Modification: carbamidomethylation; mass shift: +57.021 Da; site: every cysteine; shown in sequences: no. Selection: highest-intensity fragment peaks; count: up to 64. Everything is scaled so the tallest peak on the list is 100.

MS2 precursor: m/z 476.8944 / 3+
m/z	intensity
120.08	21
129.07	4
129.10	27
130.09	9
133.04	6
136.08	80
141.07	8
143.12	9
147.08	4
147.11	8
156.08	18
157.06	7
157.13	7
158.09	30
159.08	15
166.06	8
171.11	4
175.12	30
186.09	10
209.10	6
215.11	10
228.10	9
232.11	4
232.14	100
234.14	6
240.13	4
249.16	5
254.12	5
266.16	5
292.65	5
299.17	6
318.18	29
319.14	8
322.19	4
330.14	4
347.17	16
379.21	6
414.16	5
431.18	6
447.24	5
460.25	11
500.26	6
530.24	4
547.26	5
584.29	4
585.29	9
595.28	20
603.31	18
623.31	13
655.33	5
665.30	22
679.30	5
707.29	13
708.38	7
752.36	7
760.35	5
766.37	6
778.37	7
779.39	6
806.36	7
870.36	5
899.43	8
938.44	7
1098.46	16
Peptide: VCNRFEYLN(deam)GR
Assignment confidence: 99%
Calculated mass: 1427.6616 Da; Intensity explained: 52%; Cleavages seen: 9 of 10; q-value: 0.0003; Observed mass: 1427.661 Da
What each peak is: [(120.08, "imm(F)"), (133.04, "imm(C(cam))"), (136.08, "imm(Y)"), (158.09, "y1-NH3"), (175.12, "y1"), (215.11, "y2-NH3"), (232.11, "a2"), (232.14, "y2"), (330.14, "y3-NH3"), (347.17, "y3"), (431.18, "int CNR"), (460.25, "y4"), (530.24, "b4"), (547.26, "int NRFE"), (585.29, "y9++"), (623.31, "y5"), (665.30, "y10++"), (752.36, "y6"), (778.37, "a6"), (806.36, "b6"), (899.43, "y7")]

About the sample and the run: Protein digestion was performed with trypsin. The instrument was Q Exactive.